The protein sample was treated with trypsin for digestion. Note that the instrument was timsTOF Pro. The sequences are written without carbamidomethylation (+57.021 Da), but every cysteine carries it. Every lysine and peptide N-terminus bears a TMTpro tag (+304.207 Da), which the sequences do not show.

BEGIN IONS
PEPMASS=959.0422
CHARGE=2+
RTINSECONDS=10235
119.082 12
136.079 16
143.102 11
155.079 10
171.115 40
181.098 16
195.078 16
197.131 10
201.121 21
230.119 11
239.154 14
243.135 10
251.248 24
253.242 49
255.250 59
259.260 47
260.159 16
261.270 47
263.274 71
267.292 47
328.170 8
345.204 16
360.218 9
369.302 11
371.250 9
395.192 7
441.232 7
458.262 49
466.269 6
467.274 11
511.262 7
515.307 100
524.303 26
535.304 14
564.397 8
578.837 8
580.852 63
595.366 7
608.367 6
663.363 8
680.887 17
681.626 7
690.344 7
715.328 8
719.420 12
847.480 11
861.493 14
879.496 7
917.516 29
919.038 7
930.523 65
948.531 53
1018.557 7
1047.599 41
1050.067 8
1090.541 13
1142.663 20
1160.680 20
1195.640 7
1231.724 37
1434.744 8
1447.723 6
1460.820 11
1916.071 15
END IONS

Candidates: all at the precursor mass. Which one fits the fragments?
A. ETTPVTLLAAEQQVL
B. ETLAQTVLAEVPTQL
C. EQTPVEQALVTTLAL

B
The b and y ions that match come to 1 for A, 9 for B and 1 for C.

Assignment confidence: confident, 99%
Peak labels:
243.135,y2-17
260.159,y2
441.232,y4-17
458.262,y4
535.304,b2
719.420,b4
847.480,b5
930.523,b6-18
948.531,b6
1047.599,b7
1142.663,b8-18
1160.680,b8
1231.724,b9